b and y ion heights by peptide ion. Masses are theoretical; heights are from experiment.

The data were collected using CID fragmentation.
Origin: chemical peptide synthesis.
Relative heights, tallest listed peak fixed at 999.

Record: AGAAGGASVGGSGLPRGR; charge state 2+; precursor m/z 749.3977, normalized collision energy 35
232.140	70	y2
271.140	30	b4
328.162	60	b5
385.183	60	b6
388.242	20	y3
428.741	80	y9++
456.220	80	b7
478.275	60	y10++
485.294	220	y4
521.791	120	y11++
543.252	90	b8
557.310	140	y12++
585.821	140	y13++
598.378	70	y5
614.331	230	y14++
633.831	60	b16++
642.321	90	b9
649.850	220	y15++
655.400	110	y6
662.342	40	b17++
685.368	999	y16++
699.342	70	b10
713.879	280	y17++
742.432	70	y7
799.453	110	y8
843.396	20	b12
856.475	260	y9
900.417	40	b13
955.543	140	y10
1013.501	120	b14
1042.575	130	y11
1110.554	60	b15
1113.612	30	y12
1170.634	30	y13
1227.655	70	y14
1266.655	130	b16
1323.676	160	b17
1369.729	10	y16

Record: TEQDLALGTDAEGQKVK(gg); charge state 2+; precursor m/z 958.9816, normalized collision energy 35
359.156	30	b3
360.224	130	y2
474.183	70	b4
488.319	170	y3
545.280	10	y9++
587.267	80	b5
616.378	20	y4
630.333	20	y11++
658.304	180	b6
665.852	10	y12++
673.399	320	y5
722.394	40	y13++
771.388	210	b7
779.907	30	y14++
802.442	120	y6
828.410	60	b8
828.907	30	b16++
843.936	130	y15++
873.479	280	y7
908.458	10	y16++
929.457	50	b9
988.506	170	y8
1044.484	70	b10
1089.553	160	y9
1115.521	40	b11
1146.575	999	y10
1244.564	80	b12
1259.659	500	y11
1301.586	20	b13
1330.696	320	y12
1429.644	70	b14
1443.780	70	y13
1557.739	70	b15
1558.807	80	y14
1656.807	270	b16

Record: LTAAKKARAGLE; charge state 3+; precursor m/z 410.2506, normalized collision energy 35
148.060	30	y1
215.139	70	b2
372.722	50	y7++
436.769	20	y8++
472.288	70	y9++
485.308	40	b5
507.806	999	y10++
541.346	380	b11++
558.330	689	y11++
616.341	20	y6
744.436	20	y7

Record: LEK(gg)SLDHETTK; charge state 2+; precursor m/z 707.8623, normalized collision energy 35
243.134	20	b2
248.160	40	y2
349.208	130	y3
400.711	20	b6++
469.241	20	b7++
478.251	110	y4
485.272	280	b3
533.762	10	b8++
572.304	60	b4
584.286	30	b9++
586.799	999	y9++
615.310	380	y5
634.810	60	b10++
651.320	410	y10++
685.388	100	b5
730.337	190	y6
800.415	140	b6
843.421	160	y7
930.453	440	y8
937.474	90	b7
1066.516	110	b8
1167.564	90	b9
1172.591	90	y9
1268.612	90	b10

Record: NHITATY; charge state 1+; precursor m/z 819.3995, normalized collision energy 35
252.109	200	b2
365.193	759	b3
455.214	10	y4
466.241	280	b4
537.278	559	b5
568.298	90	y5
638.326	999	b6
705.357	70	y6